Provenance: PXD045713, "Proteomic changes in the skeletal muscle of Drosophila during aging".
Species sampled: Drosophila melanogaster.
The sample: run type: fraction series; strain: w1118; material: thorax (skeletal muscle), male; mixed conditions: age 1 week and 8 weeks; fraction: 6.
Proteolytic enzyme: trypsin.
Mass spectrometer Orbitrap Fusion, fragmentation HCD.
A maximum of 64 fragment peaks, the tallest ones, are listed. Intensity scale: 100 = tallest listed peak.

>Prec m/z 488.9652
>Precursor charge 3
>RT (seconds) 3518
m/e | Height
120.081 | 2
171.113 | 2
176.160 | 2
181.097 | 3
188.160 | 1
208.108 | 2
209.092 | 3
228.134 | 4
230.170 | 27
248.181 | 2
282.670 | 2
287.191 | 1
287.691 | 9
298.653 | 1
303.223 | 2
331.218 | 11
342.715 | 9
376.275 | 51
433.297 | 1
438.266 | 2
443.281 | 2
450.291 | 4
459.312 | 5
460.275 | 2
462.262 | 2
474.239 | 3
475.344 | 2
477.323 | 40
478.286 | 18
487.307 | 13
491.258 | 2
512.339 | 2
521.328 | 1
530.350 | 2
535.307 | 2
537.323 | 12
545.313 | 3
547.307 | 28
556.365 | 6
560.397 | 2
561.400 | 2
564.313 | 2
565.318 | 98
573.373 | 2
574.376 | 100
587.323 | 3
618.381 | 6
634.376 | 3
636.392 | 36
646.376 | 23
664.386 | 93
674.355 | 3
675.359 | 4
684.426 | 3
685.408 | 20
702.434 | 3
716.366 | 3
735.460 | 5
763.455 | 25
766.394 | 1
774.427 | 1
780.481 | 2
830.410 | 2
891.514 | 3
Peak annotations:
imm F 120.081
VQ internal 228.134
whole tag 230.170
y3²⁺ 287.691
a1 303.223
b1 331.218
y4-H2O²⁺ 342.715
y1 376.275
a2 450.291
y2-H2O 459.312
b2-H2O 460.275
y2 477.323
b2 478.286
a3 537.323
b3-H2O 547.307
y3-H2O 556.365
b3 565.318
y3 574.376
a4 636.392
b4-H2O 646.376
b4 664.386
y4-H2O 684.426
y4-NH3 685.408
y4 702.434
a5 735.460
b5 763.455
b6 891.514
Plausible peptides:
1. [TMT6plex]-TFSVVQPTK[TMT6plex]	99%
Modifications: a TMT 6/10/11-plex tag on the N-terminus and a TMT 6/10/11-plex tag on K9; Formula: C62[13C]8H115N13[15N]2O18; Calculated monoisotopic mass: 1463.8754 Da; Precursor error: -1.1 ppm; Bonds covered: 8 of 8; Source protein: Transforming acidic coiled-coil protein, isoform K (tacc, A0A0B4JD97); Residues whose order the peaks leave open: none